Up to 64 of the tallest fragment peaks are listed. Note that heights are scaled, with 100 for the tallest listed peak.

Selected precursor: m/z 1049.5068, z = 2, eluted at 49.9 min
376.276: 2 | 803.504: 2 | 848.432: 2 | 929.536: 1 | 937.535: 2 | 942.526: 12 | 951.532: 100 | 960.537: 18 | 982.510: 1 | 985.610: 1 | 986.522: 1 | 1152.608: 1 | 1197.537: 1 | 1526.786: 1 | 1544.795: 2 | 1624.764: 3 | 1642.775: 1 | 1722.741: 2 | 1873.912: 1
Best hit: (tmt)-SK(tmt)ES(ph)LS(ph)GGENDK(tmt)
Chance of being right: 0.90
Theoretical neutral mass: 2097.0001 Da | Precursor mass error: -0.5 ppm | Share of listed intensity explained: 10% | Bond coverage: 3 of 11 | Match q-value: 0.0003 | Precursor neutral mass: 2096.999 Da
Peak annotations: 376.276: y1 | 848.432: y6 | 803.504: b3 | 1722.741: b11 | 1197.537: y9-H3PO4 | 985.610: b5-H3PO4 | 1152.608: b6-H3PO4 | 1624.764: b11-H3PO4

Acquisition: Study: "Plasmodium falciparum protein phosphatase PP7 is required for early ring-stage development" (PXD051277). Origin (species): Plasmodium falciparum 3D7. Recorded for this sample: strain: 3D7 DiCre PP7-HA:loxP; material: schizonts (saponin-lysed parasite pellet); medium: RPMI 1640 with Albumax II in human erythrocytes; extract: SMOAC phosphopeptide enrichment, basic reversed-phase fractionation; tmt channels: vehicle (DMSO) vs rapamycin-induced PP7 disruption, 5 each; fraction: fraction 4. Protein digestion was performed with trypsin. The instrument in this experiment was Orbitrap Eclipse; ions were fragmented by CID.